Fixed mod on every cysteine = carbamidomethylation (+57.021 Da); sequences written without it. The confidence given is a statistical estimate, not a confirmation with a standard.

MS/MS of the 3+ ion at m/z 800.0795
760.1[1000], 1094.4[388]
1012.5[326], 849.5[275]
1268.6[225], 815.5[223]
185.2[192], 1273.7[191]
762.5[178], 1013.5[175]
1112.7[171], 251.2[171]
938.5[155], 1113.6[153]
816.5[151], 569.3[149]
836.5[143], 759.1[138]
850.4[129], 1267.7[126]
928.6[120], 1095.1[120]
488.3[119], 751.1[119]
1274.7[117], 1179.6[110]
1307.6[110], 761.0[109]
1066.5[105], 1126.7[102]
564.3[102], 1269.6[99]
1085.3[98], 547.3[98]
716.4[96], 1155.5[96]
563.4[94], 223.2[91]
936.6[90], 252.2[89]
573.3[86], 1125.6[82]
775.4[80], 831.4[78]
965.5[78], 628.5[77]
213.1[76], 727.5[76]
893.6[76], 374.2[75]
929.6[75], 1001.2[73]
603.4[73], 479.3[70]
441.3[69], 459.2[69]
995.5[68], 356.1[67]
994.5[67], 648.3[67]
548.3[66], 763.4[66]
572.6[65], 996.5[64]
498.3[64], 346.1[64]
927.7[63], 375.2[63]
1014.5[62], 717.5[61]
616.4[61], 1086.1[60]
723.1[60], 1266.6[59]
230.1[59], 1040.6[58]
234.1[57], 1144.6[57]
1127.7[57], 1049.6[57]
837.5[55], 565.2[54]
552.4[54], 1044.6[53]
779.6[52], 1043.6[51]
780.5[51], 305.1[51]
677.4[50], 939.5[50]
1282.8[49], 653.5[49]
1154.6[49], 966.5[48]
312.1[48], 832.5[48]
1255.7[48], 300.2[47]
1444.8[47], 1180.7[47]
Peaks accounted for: {"y2 +SK": 234.1, "y3 +A": 305.1, "y6 +GGQ": 547.3, "y7 +T": 648.3, "y8 +N": 762.5, "y9 +S": 849.5, "y10 +Y": 1012.5, "y11 +I": 1125.6, "y11^2+": 563.4, "b5": 569.3, "b6 +F": 716.4, "b7 +V": 815.5, "b8 +L": 928.6, "b9 +D": 1043.6, "b10 +T": 1144.6, "b10^2+": 573.3, "b11 +E": 1273.7, "b13^2+ +IY": 775.4, "y9-H2O": 831.4, "y10-H2O": 994.5, "b5-NH3": 552.4, "b11-H2O": 1255.7, "b10-H2O or b21^2+": 1126.7, "y8 13C": 763.4, "b7 13C": 816.5, "y9 13C": 850.4, "b8 13C": 929.6, "y10 13C": 1013.5, "b11 13C": 1274.7}
Putative IDs:
1. KNINVFVLDTEIYSNTGGQASK | 99%
Mods: none
Calculated monoisotopic mass: 2397.2176 Da
Matched intensity: 32%
Residues the ladder does not order: K1-V5, G17-Q19, S21-K22

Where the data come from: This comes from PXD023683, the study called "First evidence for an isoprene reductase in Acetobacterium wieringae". Digest: trypsin. Instrument = Orbitrap Fusion Lumos; fragmentation = HCD. MS2 resolution: low (0.5 m/z tolerance).